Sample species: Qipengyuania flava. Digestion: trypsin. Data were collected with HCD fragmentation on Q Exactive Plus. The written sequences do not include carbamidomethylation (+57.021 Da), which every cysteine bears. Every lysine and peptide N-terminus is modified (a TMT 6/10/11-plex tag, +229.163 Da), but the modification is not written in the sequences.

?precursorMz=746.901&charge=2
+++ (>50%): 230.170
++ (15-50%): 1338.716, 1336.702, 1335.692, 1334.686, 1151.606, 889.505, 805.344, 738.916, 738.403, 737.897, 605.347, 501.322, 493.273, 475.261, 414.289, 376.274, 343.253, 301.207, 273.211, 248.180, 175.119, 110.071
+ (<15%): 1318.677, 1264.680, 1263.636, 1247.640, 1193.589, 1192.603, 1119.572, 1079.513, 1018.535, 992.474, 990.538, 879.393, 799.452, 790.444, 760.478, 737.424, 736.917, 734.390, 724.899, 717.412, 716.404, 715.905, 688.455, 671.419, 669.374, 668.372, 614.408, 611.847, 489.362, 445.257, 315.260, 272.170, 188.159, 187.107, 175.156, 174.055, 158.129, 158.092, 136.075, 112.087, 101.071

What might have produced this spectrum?
ALSLGW(+31.99)ETQAR (very likely, 90%)

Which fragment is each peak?
175.119 (y1); 475.261 (y4); 879.393 (y7); 992.474 (y8); 1079.513 (y9); 1192.603 (y10); 301.207 (b1); 414.289 (b2); 501.322 (b3); 614.408 (b4); 671.419 (b5); 889.505 (b6); 1018.535 (b7); 1119.572 (b8); 1247.640 (b9); 1318.677 (b10); 158.092 (y1-NH3); 805.344 (y6-NH3); 273.211 (a1); 990.538 (a7); 737.897 (precursor-H2O(2+)); 101.071 (imm(Q)); 112.087 (imm(R-NH3)); 230.170 (cleaved tag); 738.403 (precursor-H2O(2+) isotope)

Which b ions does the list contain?
b1, b2, b3, b4, b5, b6, b7, b8, b9 and b10.

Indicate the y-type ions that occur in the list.
y1, y4, y7, y8, y9 and y10.

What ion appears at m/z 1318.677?
The peak at m/z 1318.677 belongs to b10, i.e. the first 10 residues (ALSLGWETQA), charge 1+.

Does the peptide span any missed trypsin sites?
No.